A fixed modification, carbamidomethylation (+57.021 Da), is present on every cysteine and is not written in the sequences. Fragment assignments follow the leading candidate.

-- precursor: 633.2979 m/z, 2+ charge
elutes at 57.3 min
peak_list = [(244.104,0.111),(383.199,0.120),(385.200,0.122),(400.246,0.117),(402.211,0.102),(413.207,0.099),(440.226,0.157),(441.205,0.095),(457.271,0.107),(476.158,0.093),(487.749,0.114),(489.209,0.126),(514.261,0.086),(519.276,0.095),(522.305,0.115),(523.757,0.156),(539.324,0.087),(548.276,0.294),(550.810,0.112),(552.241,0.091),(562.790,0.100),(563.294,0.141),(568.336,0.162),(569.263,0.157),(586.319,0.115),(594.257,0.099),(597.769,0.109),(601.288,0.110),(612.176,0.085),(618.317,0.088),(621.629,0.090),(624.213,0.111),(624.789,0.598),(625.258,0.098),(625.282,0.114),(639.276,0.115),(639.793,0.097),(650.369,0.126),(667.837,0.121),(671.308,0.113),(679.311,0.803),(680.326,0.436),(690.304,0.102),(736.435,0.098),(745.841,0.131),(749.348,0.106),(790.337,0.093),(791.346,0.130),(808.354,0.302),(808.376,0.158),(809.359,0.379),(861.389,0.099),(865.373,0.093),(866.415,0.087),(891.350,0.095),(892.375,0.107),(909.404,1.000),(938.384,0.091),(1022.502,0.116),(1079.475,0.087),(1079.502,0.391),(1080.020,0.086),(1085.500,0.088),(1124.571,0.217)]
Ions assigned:
mz,ion
548.276,y4
679.311,y5 +M
808.354,y6 +E
909.404,y7 +T
1022.502,y8 +L
1079.502,y9 +G
244.104,b2 +WG
865.373,b7
383.199,y3-H2O
790.337,y6-H2O
791.346,y6-NH3
892.375,y7-NH3
440.226,b4-H2O
569.263,b5-H2O
624.789,p-NH3^2
Proposed peptides:
1. WGLTEMFPER (99%)
Molecular formula: C58H84N14O16S
Calculated mass: 1264.5910 Da
Precursor mass error: -7.7 ppm
Bonds covered: 7 of 9
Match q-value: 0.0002
Specificity: one end was not made by the enzyme
Order not fixed by the main ion series: P8-R10

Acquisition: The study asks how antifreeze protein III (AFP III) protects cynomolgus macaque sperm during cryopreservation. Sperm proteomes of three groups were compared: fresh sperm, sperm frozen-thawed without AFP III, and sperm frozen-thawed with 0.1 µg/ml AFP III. Sample conditions: organism: Macaca fascicularis; material: sperm. The enzyme used for digestion was trypsin. MS/MS acquired on timsTOF Pro.